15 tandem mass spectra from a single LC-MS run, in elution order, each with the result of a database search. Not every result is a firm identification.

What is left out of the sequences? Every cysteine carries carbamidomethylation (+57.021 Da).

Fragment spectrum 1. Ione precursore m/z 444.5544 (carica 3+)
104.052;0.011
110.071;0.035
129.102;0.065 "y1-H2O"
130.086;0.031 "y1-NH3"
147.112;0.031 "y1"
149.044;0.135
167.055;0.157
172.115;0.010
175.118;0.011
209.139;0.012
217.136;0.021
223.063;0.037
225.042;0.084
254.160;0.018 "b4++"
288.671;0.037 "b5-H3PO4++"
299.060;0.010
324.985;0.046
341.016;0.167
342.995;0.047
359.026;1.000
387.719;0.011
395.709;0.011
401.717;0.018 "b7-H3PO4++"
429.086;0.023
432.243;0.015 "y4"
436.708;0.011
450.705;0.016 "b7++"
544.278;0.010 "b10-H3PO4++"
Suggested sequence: RRPPS(+79.97)PEPSTK
Confidence: probable
PTMs: phosphorylation on S5

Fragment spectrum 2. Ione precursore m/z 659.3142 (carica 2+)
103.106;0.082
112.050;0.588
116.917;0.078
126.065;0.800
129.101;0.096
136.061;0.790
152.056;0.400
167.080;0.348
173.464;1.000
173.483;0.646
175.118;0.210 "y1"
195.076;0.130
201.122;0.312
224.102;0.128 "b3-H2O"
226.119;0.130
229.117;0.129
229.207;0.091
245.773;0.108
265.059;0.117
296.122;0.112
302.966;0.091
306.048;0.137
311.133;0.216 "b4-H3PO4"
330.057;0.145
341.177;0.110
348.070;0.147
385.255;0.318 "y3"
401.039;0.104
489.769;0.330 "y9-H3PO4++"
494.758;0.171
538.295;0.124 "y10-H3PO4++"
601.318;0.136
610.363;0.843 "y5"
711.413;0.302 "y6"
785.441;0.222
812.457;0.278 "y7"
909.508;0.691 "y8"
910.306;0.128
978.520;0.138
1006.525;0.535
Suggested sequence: SGPS(+79.97)PTTPQPLR
Confidence: secure
PTMs: phosphorylation on S4

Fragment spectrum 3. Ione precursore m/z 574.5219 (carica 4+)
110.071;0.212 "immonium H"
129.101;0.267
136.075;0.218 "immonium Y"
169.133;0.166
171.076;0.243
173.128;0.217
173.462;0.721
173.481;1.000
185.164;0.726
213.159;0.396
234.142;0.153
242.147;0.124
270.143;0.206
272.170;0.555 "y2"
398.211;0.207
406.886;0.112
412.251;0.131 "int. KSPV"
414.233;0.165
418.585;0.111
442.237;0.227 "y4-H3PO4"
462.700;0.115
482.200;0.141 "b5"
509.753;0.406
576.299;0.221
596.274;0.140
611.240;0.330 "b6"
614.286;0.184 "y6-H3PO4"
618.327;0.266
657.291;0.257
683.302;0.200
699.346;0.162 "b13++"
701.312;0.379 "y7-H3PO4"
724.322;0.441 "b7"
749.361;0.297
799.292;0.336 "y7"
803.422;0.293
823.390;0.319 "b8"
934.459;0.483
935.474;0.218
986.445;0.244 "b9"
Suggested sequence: TDHGAEIVYKSPVVSGDTS(+79.97)PR
Confidence: probable
Could also be: TDHGAEIVYKSPVVSGDT(+79.97)SPR (outside chance)
Localization is not certain.
PTMs: phosphorylation on S19

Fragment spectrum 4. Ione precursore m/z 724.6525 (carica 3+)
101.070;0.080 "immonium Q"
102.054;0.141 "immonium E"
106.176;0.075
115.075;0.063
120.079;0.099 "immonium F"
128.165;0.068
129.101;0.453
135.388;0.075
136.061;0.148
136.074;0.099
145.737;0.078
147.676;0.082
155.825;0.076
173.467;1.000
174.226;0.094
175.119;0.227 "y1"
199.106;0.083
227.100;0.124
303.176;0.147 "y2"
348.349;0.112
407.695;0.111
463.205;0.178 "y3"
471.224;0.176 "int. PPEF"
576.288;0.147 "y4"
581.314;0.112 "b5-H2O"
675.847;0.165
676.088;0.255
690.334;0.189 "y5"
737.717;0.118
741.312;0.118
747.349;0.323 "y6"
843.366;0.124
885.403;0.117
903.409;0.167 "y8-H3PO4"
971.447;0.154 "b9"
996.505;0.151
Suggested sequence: KPPEFEGGESLS(+79.97)SGNLCQR
Confidence: uncertain
Could also be: KPPEFEGGESLSS(+79.97)GNLCQR (outside chance)
Localization is not certain.

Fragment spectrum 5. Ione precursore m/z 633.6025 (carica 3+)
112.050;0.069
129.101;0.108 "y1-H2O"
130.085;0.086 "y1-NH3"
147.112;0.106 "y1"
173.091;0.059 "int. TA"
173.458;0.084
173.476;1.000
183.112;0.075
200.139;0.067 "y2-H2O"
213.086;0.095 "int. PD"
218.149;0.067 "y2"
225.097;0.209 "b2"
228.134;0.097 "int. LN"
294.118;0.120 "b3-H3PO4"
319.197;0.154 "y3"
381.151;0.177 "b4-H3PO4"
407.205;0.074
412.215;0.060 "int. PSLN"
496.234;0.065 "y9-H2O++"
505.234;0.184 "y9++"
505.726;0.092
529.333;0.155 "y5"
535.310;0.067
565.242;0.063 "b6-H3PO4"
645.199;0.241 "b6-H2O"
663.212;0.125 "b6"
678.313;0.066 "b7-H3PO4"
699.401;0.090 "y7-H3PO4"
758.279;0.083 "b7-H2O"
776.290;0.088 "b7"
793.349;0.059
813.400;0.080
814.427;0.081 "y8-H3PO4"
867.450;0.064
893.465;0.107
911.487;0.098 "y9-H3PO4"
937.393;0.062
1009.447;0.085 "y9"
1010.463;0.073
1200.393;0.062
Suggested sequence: SHS(+79.97)SPSLNPDTS(+79.97)PITAK
Confidence: uncertain
Could also be: SHSS(+79.97)PSLNPDTS(+79.97)PITAK (outside chance); SHS(+79.97)SPSLNPDT(+79.97)SPITAK (outside chance); SHSS(+79.97)PSLNPDT(+79.97)SPITAK (outside chance)
Localization is not certain.

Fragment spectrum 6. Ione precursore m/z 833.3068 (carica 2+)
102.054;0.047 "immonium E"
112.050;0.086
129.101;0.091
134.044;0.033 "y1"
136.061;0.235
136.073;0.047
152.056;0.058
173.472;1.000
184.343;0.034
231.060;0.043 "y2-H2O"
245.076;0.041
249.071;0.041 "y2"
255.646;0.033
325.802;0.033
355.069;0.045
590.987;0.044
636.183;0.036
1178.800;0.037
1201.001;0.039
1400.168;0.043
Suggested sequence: KYVIS(+79.97)DEEEEDDD
Confidence: uncertain
Could also be: KY(+79.97)VISDEEEEDDD (outside chance)
Localization is not certain.

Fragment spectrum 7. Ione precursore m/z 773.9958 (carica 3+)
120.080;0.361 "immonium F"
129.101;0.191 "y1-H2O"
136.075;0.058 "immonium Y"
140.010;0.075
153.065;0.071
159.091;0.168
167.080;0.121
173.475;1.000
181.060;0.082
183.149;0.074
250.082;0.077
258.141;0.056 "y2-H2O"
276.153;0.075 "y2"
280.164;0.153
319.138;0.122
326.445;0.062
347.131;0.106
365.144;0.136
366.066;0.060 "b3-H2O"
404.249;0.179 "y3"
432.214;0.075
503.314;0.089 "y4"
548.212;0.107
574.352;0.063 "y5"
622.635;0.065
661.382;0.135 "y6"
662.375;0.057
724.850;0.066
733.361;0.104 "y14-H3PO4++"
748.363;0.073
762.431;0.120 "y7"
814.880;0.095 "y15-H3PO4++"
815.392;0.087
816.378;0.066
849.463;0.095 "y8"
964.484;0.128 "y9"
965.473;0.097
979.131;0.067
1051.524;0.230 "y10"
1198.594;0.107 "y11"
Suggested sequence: ESS(+79.97)PLYS(+79.97)PTFSDSTSAVKEK
Confidence: favoured
Could also be: ES(+79.97)SPLYS(+79.97)PTFSDSTSAVKEK (outside chance)
Localization is not certain.

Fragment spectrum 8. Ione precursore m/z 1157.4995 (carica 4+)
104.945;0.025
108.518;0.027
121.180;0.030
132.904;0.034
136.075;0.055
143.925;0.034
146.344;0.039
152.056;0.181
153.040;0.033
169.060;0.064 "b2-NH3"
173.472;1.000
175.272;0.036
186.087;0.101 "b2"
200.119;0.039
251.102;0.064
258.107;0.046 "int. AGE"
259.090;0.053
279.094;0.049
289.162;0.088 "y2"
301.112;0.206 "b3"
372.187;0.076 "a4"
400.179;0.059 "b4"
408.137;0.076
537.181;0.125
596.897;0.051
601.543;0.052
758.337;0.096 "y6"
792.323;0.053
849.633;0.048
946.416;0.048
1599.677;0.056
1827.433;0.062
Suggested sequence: GQDVVQEWQETS(+79.97)PTREEPAGEQKELAPAWEDTS(+79.97)PEQDNR
Confidence: outside chance
Could also be: GQDVVQEWQET(+79.97)S(+79.97)PTREEPAGEQKELAPAWEDTSPEQDNR (outside chance); GQDVVQEWQETS(+79.97)PT(+79.97)REEPAGEQKELAPAWEDTSPEQDNR (outside chance)
Localization is not certain.

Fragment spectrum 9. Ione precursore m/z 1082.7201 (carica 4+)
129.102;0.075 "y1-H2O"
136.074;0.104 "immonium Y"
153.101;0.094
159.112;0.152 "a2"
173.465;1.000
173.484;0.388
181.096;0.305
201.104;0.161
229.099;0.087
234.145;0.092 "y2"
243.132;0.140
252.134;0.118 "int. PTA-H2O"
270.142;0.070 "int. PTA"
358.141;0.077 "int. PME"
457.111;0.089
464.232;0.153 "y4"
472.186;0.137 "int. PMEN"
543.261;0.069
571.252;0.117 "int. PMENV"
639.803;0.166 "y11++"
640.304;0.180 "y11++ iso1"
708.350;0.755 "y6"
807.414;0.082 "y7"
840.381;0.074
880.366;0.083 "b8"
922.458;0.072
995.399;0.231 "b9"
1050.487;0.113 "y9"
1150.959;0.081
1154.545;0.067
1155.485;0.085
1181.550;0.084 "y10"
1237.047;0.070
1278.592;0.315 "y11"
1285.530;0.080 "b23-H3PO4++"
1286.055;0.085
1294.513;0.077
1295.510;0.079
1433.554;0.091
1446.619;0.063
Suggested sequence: SVYSDRGDDS(+79.97)PDSS(+79.97)PEEQKSVIEIPTAPMENVPFTESK
Confidence: outside chance
Could also be: SVYSDRGDDSPDSS(+79.97)PEEQKS(+79.97)VIEIPTAPMENVPFTESK (outside chance); SVYSDRGDDSPDS(+79.97)S(+79.97)PEEQKSVIEIPTAPMENVPFTESK (outside chance); SVYSDRGDDS(+79.97)PDSSPEEQKS(+79.97)VIEIPTAPMENVPFTESK (outside chance)
Localization is not certain.

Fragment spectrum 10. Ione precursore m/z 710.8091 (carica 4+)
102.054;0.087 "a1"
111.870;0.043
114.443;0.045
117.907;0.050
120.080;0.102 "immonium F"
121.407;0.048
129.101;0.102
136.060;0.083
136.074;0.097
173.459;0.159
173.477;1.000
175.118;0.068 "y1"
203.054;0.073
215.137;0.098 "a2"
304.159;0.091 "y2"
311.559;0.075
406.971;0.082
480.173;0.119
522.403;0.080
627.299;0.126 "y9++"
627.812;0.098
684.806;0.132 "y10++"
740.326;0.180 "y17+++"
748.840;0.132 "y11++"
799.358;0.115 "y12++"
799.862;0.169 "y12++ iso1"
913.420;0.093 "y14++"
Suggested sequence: ELVLS(+79.97)S(+79.97)PEDLTQDFEEMKREER
Confidence: probable
PTMs: phosphorylation on S5 and phosphorylation on S6

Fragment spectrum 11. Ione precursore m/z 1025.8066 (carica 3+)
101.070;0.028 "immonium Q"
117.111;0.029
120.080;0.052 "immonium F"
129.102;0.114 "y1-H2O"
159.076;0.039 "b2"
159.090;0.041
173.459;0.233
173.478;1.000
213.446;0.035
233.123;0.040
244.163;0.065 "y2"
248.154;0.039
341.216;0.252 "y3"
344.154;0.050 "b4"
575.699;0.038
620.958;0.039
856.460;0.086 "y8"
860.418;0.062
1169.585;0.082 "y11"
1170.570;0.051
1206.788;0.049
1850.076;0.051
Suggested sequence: ASGQSFEVILKS(+79.97)PSDLS(+79.97)PESPMLSSPPK
Confidence: outside chance
Could also be: ASGQSFEVILKSPS(+79.97)DLS(+79.97)PESPMLSSPPK (outside chance); ASGQS(+79.97)FEVILKSPSDLS(+79.97)PESPMLSSPPK (outside chance); ASGQSFEVILKS(+79.97)PS(+79.97)DLSPESPMLSSPPK (outside chance)
Localization is not certain.

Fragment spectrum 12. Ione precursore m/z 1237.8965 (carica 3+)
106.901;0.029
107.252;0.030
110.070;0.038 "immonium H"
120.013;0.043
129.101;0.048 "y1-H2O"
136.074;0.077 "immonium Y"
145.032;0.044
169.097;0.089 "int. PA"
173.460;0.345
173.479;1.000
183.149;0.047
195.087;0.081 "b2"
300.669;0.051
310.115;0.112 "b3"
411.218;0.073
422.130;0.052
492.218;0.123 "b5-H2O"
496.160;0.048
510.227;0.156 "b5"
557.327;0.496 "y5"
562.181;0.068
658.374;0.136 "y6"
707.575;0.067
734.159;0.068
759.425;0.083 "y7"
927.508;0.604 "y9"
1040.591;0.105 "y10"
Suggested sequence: GHDLSPLAS(+79.97)DILTNTSGSMDEGDDYLPATTPALEK
Confidence: outside chance
Could also be: GHDLSPLASDILTNTS(+79.97)GSMDEGDDYLPATTPALEK (outside chance); GHDLSPLASDILTNTSGS(+79.97)MDEGDDYLPATTPALEK (outside chance); GHDLSPLASDILT(+79.97)NTSGSMDEGDDYLPATTPALEK (outside chance)
Localization is not certain.

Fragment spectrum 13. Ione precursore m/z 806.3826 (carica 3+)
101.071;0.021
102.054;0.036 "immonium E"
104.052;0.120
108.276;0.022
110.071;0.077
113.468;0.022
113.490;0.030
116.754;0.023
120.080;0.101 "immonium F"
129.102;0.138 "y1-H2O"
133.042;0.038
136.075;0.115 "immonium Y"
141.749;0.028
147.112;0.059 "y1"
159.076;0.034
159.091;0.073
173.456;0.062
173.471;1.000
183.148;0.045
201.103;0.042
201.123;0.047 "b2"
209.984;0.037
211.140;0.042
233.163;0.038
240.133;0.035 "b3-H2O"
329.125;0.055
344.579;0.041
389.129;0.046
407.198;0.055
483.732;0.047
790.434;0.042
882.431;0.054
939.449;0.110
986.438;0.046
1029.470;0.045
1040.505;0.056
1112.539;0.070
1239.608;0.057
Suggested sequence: ISGLSSFGIELGFFVEEYAGS(+79.97)K
Confidence: outside chance
Could also be: ISGLSS(+79.97)FGIELGFFVEEYAGSK (outside chance); ISGLS(+79.97)SFGIELGFFVEEYAGSK (outside chance); VSCLGVTDDGMAVATGSWDSFLK with an M+1 precursor (outside chance)

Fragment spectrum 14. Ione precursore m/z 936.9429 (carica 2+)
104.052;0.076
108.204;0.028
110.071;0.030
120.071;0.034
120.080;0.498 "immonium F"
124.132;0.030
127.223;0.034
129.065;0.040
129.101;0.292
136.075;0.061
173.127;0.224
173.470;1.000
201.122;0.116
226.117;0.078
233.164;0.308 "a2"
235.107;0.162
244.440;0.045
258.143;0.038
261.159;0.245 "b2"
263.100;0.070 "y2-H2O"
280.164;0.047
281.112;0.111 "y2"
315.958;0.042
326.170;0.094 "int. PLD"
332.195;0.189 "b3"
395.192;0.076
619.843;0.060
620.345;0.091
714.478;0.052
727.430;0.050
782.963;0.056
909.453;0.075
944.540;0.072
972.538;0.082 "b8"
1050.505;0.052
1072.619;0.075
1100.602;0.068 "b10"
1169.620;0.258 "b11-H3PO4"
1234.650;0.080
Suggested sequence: FLALLREEGAS(+79.97)PLDFD
Confidence: probable
PTMs: phosphorylation on S11

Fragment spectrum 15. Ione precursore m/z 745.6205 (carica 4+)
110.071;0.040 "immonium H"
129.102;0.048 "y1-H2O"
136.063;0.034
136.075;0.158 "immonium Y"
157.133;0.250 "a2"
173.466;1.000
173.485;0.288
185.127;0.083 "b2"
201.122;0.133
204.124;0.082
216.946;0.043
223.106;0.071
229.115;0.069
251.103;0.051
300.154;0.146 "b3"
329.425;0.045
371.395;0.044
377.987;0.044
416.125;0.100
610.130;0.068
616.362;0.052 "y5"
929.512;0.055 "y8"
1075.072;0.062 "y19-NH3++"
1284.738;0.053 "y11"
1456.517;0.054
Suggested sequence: ALDIYS(+79.97)AVDDASHEKELIEALQEVLK
Confidence: outside chance
Could also be: ALDIYSAVDDAS(+79.97)HEKELIEALQEVLK (outside chance); ALDIY(+79.97)SAVDDASHEKELIEALQEVLK (outside chance)
Localization is not certain.

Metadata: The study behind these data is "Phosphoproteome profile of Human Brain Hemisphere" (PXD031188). Sample origin: Homo sapiens. Protease used: trypsin. Acquired on Orbitrap Fusion with HCD.